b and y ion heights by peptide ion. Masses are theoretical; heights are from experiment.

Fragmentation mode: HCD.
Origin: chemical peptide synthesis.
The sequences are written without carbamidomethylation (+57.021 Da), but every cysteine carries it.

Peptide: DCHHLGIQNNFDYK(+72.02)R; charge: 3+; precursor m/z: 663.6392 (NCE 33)
175.119	37	y1
269.653	3	y3++
360.648	5	b6++
375.235	20	y2
400.701	2	y5++
538.298	85	y3
635.315	4	y9++
653.325	100	y4
720.288	25	b6
788.897	3	y12++
800.394	78	y5
857.426	1	y13++
914.437	42	y6
1028.480	57	y7
1156.538	13	y8
1269.622	1	y9
1326.644	4	y10
1439.728	3	y11

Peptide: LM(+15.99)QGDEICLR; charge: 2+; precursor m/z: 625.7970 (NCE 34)
175.119	87	y1
261.127	100	b2
288.203	33	y2
389.185	14	b3
561.234	6	b5
690.276	3	b6
862.409	59	y7

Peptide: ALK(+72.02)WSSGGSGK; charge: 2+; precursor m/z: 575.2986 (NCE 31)
147.113	41	y1
185.128	23	b2
204.134	7	y2
291.166	6	y3
348.188	5	y4
383.180	1	y8++
385.245	50	b3
401.708	1	b7++
405.209	10	y5
483.238	24	y9++
492.241	20	y6
539.780	4	y10++
571.324	3	b4
579.273	78	y7
658.356	1	b5
765.353	100	y8
802.409	1	b7
946.463	1	b9
965.469	36	y9
1003.484	2	b10

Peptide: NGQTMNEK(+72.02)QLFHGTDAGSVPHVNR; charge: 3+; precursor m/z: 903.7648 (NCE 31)
172.072	18	b2
175.119	67	y1
263.148	3	y4++
289.162	16	y2
311.675	22	y5++
388.230	12	y3
525.289	10	y4
526.268	5	y10++
576.791	2	y11++
605.302	9	y12++
622.342	100	y5
673.832	26	y13++
682.319	15	b11++
721.410	7	y6
747.366	1	y14++
779.359	9	b13++
803.908	8	y15++
808.442	8	y7
865.464	30	y8
867.937	10	y16++
936.501	24	y9
967.995	13	y17++
975.420	7	b8
1032.516	13	y18++
1051.528	10	y10
1089.538	51	y19++
1103.479	9	b9
1152.576	1	y11
1155.058	19	y20++
1205.582	18	y21++
1209.597	27	y12
1346.656	10	y13
1493.724	14	y14
1557.711	2	b13
1734.867	1	y16